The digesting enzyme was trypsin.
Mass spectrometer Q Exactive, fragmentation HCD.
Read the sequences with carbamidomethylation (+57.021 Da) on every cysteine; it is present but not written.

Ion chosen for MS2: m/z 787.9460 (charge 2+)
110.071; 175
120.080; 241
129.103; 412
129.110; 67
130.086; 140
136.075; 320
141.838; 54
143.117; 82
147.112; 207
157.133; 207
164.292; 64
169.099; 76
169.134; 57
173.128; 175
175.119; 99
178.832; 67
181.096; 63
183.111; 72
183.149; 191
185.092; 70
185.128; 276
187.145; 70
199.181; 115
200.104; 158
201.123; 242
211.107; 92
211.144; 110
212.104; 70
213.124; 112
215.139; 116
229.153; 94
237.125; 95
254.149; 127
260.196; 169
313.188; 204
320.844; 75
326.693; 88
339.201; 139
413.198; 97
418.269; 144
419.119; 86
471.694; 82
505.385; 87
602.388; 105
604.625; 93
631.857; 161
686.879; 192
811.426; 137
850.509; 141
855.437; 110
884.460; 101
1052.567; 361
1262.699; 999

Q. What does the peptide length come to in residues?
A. 15 residues.

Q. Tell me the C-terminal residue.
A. It is lysine (K).

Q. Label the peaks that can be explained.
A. 147.11 = y1; 260.20 = y2; 418.27 = y4; 602.39 = y6; 850.51 = y8; 1052.57 = y10; 1262.70 = y12; 631.86 = y12++; 185.13 = b2; 313.19 = b3; 129.10 = y1-H2O; 130.09 = y1-NH3; 686.88 = y13-H2O++; 157.13 = a2; 173.13 = LS-CO internal; 183.11 = LS-H2O internal; 183.15 = PL-CO internal; 200.10 = AQ internal; 201.12 = LS internal; 211.14 = PL internal; 339.20 = QPL internal; 120.08 = Imm-F

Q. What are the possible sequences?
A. LAQPLSDTFALSAIK (99%)

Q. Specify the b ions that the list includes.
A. b2 and b3.

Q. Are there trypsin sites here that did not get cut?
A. Count: 0.